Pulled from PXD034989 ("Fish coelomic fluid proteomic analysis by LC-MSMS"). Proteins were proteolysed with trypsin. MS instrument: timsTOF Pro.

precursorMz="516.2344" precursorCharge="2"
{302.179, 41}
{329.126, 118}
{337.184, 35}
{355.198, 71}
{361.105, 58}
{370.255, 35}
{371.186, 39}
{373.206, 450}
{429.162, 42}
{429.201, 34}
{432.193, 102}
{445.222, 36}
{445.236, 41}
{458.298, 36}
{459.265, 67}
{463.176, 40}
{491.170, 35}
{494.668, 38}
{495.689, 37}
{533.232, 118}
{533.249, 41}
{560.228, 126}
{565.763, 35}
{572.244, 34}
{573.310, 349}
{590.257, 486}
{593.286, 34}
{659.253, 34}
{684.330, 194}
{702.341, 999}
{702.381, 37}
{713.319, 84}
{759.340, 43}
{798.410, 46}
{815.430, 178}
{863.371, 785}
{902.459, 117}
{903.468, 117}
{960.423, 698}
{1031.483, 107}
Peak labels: 373.206 = y3 +PEK; 533.232 = y4 +C(cam); 863.371 = y7 +C(cam)GL; 432.193 = y7++; 960.423 = y8 +P; 329.126 = b3 +APC(cam); 355.198 = y3-H2O; 491.170 = internal C(cam)GLC(cam)
Likeliest peptide: APC(cam)GLC(cam)PEK, fair; or APC(cam)LGC(cam)PEK, speculative